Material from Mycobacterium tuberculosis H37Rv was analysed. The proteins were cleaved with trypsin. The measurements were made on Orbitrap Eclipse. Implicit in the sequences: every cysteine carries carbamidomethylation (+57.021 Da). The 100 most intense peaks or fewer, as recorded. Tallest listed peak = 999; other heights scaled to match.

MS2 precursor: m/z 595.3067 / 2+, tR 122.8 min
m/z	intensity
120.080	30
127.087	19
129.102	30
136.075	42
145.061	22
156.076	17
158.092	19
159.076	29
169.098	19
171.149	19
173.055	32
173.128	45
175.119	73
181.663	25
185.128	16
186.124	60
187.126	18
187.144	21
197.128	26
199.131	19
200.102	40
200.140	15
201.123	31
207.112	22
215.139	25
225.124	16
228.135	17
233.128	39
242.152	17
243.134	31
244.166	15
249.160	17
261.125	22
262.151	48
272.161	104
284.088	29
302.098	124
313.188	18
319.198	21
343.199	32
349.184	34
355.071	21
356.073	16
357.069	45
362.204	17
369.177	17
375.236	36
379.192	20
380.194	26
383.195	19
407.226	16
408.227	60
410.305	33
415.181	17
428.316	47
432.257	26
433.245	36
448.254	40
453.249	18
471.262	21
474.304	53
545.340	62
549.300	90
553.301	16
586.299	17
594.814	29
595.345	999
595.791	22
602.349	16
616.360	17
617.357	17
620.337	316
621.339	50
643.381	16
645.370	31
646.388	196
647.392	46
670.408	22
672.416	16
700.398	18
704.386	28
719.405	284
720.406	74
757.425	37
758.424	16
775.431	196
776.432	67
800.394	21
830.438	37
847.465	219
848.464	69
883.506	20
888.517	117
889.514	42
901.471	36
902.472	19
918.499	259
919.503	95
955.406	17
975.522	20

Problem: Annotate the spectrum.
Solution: 175.119 y(1), 262.151 y(2), 375.236 y(3), 474.304 y(4), 545.340 y(5), 646.388 y(6), 775.431 y(7), 888.517 y(8), 173.055 b(2), 302.098 b(3), 415.181 b(4), 158.092 y(1)-NH3, 757.425 y(7)-H2O, 284.088 b(3)-H2O, 145.061 a(2), 586.299 precursor-H2O++, 272.161 TAV internal, 647.392 y(6) 13C, 758.424 y(7)-H2O 13C, 776.432 y(7) 13C, 889.514 y(8) 13C

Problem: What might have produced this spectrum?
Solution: DGELETAVISR - high, 99%

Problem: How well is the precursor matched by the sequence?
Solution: With a calculated m/z of 595.3066, the error comes to +0.2 ppm.